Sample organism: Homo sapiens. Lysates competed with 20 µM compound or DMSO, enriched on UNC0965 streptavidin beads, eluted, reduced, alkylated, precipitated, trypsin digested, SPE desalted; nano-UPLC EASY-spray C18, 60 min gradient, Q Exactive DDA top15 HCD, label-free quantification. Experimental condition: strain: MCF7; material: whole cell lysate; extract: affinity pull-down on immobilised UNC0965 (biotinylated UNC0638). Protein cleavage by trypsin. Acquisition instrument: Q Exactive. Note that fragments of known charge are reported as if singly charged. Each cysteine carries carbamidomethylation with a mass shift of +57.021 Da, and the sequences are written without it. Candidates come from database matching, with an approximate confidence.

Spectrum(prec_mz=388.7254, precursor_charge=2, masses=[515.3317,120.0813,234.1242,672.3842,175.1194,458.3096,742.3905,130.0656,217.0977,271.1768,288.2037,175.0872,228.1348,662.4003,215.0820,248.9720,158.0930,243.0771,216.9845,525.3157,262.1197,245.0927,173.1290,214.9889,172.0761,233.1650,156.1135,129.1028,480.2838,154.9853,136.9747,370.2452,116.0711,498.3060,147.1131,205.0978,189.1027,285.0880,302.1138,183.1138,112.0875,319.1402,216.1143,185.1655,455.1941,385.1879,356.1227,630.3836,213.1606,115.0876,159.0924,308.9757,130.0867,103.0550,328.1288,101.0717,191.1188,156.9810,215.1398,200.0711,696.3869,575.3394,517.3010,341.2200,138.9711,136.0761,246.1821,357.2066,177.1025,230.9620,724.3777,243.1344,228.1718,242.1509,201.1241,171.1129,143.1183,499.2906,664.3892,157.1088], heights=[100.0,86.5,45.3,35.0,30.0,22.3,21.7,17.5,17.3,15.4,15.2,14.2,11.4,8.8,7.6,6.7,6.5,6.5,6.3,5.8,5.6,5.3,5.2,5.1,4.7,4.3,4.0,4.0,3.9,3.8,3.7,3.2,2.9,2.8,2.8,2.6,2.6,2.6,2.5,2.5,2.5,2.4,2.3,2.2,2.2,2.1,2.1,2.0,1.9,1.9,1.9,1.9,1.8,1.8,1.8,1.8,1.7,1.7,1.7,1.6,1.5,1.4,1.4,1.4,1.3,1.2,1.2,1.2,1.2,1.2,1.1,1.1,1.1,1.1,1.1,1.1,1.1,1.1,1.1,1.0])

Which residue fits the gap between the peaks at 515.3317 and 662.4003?
The spacing of 147.0686 matches phenylalanine (F), whose residue mass is 147.0684.

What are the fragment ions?
- y(1) +R, 175.12
- y(2) +L, 288.20
- y(4) +AV, 458.31
- y(5) +G, 515.33
- y(6) +F, 662.40
- b(2) +NF, 262.12
- b(3) +G, 319.14
- y(1)-H2O, 157.11
- y(1)-NH3, 158.09
- y(2)-NH3, 271.18
- y(3)-NH3, 370.25
- y(5)-NH3, 498.31
- b(2)-NH3, 245.09
- b(3)-NH3, 302.11
- a(2), 234.12
- int AV-CO, 143.12
- int AV, 171.11
- int FG-CO, 177.10
- int VL-CO, 185.17
- int FG, 205.10
- int VL, 213.16
- int GAV, 228.13
- int GAVL, 341.22
- imm. R-NH3, 112.09
- imm. F, 120.08

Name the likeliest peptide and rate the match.
NFGAVLR, probability 99%

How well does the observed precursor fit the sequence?
The theoretical m/z is 388.7243, which gives an error of +2.8 ppm.

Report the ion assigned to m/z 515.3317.
The ion at m/z 515.3317 is y(5), corresponding to the last 5 residues (GAVLR), charge 1+.

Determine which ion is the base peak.
m/z 515.3317, ion y(5), the last 5 residues (GAVLR), charge 1+.

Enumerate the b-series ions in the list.
b2 and b3.